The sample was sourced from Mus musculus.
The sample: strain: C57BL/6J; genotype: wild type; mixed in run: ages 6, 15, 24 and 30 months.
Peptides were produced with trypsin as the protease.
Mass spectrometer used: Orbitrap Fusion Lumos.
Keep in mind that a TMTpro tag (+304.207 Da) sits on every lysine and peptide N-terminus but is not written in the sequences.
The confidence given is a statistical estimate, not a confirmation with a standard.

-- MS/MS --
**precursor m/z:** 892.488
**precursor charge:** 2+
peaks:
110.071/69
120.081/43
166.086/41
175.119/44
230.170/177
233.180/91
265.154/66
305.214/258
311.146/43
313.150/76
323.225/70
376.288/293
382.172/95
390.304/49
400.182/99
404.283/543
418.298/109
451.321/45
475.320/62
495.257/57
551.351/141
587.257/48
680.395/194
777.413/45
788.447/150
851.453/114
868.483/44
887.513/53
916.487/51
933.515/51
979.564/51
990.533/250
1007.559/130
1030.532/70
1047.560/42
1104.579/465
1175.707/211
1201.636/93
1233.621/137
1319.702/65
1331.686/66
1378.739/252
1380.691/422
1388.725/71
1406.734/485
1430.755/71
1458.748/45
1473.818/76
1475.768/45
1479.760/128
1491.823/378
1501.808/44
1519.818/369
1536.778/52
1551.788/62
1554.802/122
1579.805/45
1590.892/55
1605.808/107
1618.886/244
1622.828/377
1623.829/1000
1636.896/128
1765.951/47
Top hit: VFEGNRPTNSIVF
ID confidence: 99%
Other contenders: none
Formula: C75[13C]7H127N19[15N]2O23 | Theoretical neutral mass: 1782.9589 Da | Share of listed intensity explained: 59% | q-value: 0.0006 | From protein: Glucose-6-phosphate isomerase (Gpi, P06745) | Protein positions: 467-479 | Organism: Mus musculus | Precursor neutral mass: 1782.961 Da | Termini: one end was not made by the enzyme | Residues the ladder does not order: P7-N9
Peak identities: immonium F (120.081), y1 (166.086), y2 (265.154), intact tag (305.214), internal PTN (313.150), a1 (376.288), internal PTNS (400.182), b1 (404.283), b2 (551.351), b3 (680.395), y7 (777.413), b5 (851.453), y8-NH3 (916.487), y8 (933.515), a6 (979.564), b6-NH3 (990.533), b6 (1007.559), y9-NH3 (1030.532), y9 (1047.560), y10 (1104.579), y11 (1233.621), b9 (1319.702), a10 (1378.739), y12 (1380.691), b10-H2O (1388.725), b10 (1406.734), a11 (1491.823), b11-H2O (1501.808), b11 (1519.818), a12 (1590.892), b12 (1618.886)